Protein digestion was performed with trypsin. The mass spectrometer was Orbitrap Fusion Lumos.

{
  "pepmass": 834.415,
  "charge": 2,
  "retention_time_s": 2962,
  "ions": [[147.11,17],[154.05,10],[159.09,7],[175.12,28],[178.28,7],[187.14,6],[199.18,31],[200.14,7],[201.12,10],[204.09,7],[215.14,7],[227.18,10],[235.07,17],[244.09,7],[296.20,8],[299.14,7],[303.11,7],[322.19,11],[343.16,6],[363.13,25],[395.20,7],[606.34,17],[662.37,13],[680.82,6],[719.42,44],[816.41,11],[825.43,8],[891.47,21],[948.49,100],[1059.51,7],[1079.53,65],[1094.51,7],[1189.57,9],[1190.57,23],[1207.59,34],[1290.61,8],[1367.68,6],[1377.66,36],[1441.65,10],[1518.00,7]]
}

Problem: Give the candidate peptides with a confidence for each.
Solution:
1. IISM[+15.9949]QMGGDLGQVFR | very high, 99%

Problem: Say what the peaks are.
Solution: 175.12: y1 | 199.18: a2 | 201.12: int. IS | 227.18: b2 | 235.07: int. SM[+15.9949] | 296.20: b3-H2O | 322.19: y2 | 343.16: int. GGDL | 363.13: int. SM[+15.9949]Q | 606.34: y5 | 719.42: y6 | 891.47: y8 | 948.49: y9 | 1079.53: y10 | 1189.57: y11-H2O | 1190.57: y11-NH3 | 1207.59: y11 | 1377.66: y13-CH4SO | 1441.65: y13

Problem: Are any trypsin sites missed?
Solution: Zero.